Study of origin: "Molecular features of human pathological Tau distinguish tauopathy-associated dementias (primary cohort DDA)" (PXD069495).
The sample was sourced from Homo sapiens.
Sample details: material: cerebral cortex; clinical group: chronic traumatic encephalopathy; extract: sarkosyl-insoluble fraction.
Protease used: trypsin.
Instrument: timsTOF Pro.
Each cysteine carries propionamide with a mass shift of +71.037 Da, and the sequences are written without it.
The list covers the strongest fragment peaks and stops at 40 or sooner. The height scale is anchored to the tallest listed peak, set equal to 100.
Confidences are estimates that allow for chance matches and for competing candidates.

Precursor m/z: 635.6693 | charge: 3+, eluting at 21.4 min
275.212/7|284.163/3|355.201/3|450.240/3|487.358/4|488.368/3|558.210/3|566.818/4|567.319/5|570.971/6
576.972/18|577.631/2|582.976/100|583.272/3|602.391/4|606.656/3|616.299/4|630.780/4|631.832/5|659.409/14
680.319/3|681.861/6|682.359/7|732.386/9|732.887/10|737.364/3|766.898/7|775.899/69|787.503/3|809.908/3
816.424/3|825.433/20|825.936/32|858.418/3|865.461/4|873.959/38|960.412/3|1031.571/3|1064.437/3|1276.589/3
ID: SAPVSTTETEDKGDVIKK
P(correct): 0.99
Also possible: -
Monoisotopic mass: 1903.9739 Da
Matched intensity: 83%
Source protein: Intermembrane lipid transfer protein VPS13A (VPS13A, Q96RL7)
Order not shown by the fragments: T7-E8, E10-D11, V15-I16
Annotation:
275.212/7 y(2)|284.163/3 int. PVS|355.201/3 b(4)|450.240/3 ?|487.358/4 y(4)|488.368/3 ?|558.210/3 ?|566.818/4 y(10)++|567.319/5 y(10)++ iso1|570.971/6 ?
576.972/18 ?|577.631/2 ?|582.976/100 y(16)+++|583.272/3 ?|602.391/4 y(5)|606.656/3 y(17)+++|616.299/4 ?|630.780/4 ?|631.832/5 ?|659.409/14 y(6)
680.319/3 ?|681.861/6 y(12)++|682.359/7 y(12)++ iso1|732.386/9 y(13)++|732.887/10 y(13)++ iso1|737.364/3 ?|766.898/7 y(14)-H2O++|775.899/69 y(14)++|787.503/3 y(7)|809.908/3 ?
816.424/3 y(15)-H2O++|825.433/20 y(15)++|825.936/32 y(15)++ iso1|858.418/3 ?|865.461/4 y(16)-NH3++|873.959/38 y(16)++|960.412/3 ?|1031.571/3 y(9)|1064.437/3 ?|1276.589/3 ?